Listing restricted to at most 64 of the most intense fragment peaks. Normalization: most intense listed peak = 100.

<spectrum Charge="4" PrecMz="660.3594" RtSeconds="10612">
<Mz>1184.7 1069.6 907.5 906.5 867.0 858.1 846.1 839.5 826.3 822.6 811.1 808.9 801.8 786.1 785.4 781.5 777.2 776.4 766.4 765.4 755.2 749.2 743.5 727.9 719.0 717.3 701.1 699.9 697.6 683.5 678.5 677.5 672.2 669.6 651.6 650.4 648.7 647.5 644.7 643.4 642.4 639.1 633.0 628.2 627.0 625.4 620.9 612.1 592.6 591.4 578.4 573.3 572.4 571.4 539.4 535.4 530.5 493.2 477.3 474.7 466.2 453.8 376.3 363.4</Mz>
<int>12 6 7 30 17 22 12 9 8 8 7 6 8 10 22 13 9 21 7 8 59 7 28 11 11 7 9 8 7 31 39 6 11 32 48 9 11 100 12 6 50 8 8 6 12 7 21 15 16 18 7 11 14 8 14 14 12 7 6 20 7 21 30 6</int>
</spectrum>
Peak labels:
| m/z | ion |
|---|---|
| 376.3 | y1 +K[TMT6plex] |
| 477.3 | y2 +T |
| 591.4 | y3 +N |
| 539.4 | y5++ +EK[TMT6plex] |
| 620.9 | y6++ +Y |
| 678.5 | y7++ +D |
| 785.4 | y9++ +DV |
| 867.0 | y10++ +Y |
| 578.4 | y10+++ |
| 571.4 | b3 +[TMT6plex]-DLL |
| 743.5 | b5 +TA |
| 906.5 | b6 +Y |
| 1069.6 | b7 +Y |
| 1184.7 | b8 +D |
| 642.4 | b9++ +V |
| 699.9 | b10++ +D |
| 781.5 | b11++ +Y |
| 846.1 | b12++ +E |
| 858.1 | y10-H2O++ |
| 727.9 | y8++ or y14+++ |
| 907.5 | b6 M+1 |
Leading candidate: [TMT6plex]-DLLTAYYDVDYEK[TMT6plex]NTK[TMT6plex]
Confidence in the match: secure, 99%
PTMs: a TMT 6/10/11-plex tag on the N-terminus, a TMT 6/10/11-plex tag on K13 and a TMT 6/10/11-plex tag on K16
Formula: C112[13C]12H191N22[15N]3O37
Mass error: -2.3 ppm
Share of listed intensity explained: 37%
Bonds covered: 12 of 15
Protein: Protein disulfide-isomerase A3 (Pdia3, P11598)
Position in protein: 259-274
Protein's organism: Rattus norvegicus
Precursor neutral mass: 2637.408 Da
Residues the ladder does not order: D1-L3, T4-A5

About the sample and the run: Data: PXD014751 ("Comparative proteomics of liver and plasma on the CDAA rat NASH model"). The sample was sourced from Rattus norvegicus. Proteins were proteolysed with trypsin. Spectra from Orbitrap Fusion Lumos, fragmentation method CID. Expect fragment mass errors of up to 0.5 m/z.